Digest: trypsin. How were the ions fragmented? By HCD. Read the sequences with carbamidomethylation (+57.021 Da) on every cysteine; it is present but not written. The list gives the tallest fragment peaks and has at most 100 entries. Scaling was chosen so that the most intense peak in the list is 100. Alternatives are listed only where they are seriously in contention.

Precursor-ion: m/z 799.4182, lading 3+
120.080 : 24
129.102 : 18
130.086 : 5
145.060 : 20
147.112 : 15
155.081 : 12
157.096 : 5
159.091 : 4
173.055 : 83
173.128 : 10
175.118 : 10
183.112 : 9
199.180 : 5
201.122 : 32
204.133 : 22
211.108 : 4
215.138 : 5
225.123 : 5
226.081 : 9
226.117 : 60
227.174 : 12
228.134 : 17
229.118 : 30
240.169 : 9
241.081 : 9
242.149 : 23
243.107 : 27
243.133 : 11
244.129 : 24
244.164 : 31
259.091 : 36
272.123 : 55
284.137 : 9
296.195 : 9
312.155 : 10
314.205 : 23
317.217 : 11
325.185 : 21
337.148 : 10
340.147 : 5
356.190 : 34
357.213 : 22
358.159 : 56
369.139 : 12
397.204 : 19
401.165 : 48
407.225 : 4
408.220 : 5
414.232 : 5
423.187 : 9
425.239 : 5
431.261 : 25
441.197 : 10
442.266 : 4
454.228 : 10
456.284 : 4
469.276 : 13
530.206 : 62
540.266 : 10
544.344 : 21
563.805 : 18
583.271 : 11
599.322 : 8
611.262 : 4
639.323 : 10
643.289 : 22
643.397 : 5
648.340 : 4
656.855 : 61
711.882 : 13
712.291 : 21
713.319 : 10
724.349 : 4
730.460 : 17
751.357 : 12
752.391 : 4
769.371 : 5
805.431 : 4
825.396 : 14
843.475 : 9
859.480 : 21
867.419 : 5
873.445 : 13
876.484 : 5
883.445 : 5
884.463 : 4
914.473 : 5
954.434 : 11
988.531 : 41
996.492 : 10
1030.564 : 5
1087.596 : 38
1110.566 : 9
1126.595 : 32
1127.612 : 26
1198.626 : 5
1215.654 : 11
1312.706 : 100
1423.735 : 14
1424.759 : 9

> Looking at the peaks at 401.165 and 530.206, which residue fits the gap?
The match is glutamate (E): gap 129.041, residue mass 129.043.

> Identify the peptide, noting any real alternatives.
1) [Carbamyl]-EVEEISLLQPQVEESVLNLGK (very high, 99%)

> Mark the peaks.
1312.706: y12; 173.055: b1; 530.206: b4; 656.855: y12^2; 226.117: internal QP; 358.159: internal VEE; 272.123: b2; 401.165: b3; 988.531: y9; 1087.596: y10; 259.091: internal EE; 201.122: internal IS; 229.118: internal VE; 431.261: y4; 244.129: a2; 242.149: internal LQ; 314.205: internal ISL; 643.289: b5; 204.133: y2; 357.213: y7-17^2; 859.480: y8; 325.185: internal PQV; 544.344: y5; 145.060: a1; 129.102: y1-18; 228.134: internal QV; 147.112: y1; 1423.735: y13-17; 825.396: b7-18; 711.882: y13-18^2; 227.174: internal LL; 317.217: y3; 243.133: internal EI; 583.271: internal PQVEE; 1215.654: y11; 173.128: internal IS-28; 454.228: internal PQVE; 241.081: internal EE-18; 183.112: internal IS-18; 296.195: internal ISL-18; 599.322: y11-18^2; 414.232: y4-17; 130.086: y1-17; 225.123: internal EI-18; 1198.626: y11-17; 199.180: internal LL-28; 215.138: internal EI-28; 340.147: internal VEE-18; 442.266: internal SLLQ; 648.340: y12-17^2; 211.108: internal VE-18

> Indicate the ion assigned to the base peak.
The signal at m/z 1312.706 corresponds to y12, namely the last 12 residues (PQVEESVLNLGK), charge 1+.

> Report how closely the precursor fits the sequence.
Computed m/z 799.4234, giving -6.4 ppm error.

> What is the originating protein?
Nucleolar protein 56 (NOP56, O00567), residues 21 to 41.